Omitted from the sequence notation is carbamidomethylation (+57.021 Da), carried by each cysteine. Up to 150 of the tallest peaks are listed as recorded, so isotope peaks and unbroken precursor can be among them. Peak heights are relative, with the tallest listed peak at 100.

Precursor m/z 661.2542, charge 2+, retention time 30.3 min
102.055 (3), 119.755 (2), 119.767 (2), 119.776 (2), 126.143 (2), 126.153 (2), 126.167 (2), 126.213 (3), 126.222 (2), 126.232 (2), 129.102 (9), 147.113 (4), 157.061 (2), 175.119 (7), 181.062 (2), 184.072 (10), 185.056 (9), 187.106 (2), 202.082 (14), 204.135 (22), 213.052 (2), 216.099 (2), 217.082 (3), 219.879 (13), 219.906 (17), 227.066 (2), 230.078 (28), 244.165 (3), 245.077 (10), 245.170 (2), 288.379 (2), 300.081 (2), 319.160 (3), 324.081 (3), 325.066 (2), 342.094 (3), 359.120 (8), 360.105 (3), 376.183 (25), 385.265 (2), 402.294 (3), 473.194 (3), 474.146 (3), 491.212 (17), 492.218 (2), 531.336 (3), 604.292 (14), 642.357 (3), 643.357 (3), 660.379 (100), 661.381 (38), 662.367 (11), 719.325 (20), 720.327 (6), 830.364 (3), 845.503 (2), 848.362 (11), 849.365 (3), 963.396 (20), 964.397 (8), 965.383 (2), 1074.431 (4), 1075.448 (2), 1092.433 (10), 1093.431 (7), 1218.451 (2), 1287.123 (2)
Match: NDEDEDLDGDGK (99%)
Modifications: none
Monoisotopic mass: 1320.4953 Da
Precursor mass error: -1.1 ppm
Precursor neutral mass: 1320.494 Da
Identified fragments:
- 230.078: b(2)
- 376.183: y(4)
- 204.135: y(2)
- 963.396: y(9)
- 719.325: y(7)
- 491.212: y(5)
- 604.292: y(6)
- 202.082: a(2)
- 848.362: y(8)
- 1092.433: y(10)
- 245.077: internal DE
- 129.102: y(1)-H2O
- 359.120: b(3)
- 964.397: y(9) 13C
- 1093.431: y(10) 13C
- 720.327: y(7) 13C
- 1074.431: y(10)-H2O
- 147.113: y(1)
- 474.146: b(4)
- 102.055: Imm-E
- 342.094: b(3)-NH3
- 473.194: y(5)-H2O
- 217.082: internal DE-CO
- 360.105: internal DED
- 849.365: y(8) 13C
- 319.160: y(3)
- 830.364: y(8)-H2O
- 227.066: internal DE-H2O
- 213.052: b(2)-NH3
- 492.218: y(5) 13C
- 187.106: y(2)-NH3

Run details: Species of origin: Drosophila melanogaster. Sample details: material: flight muscle. The peptides result from digestion with trypsin. Spectra from Q Exactive HF, fragmentation method HCD.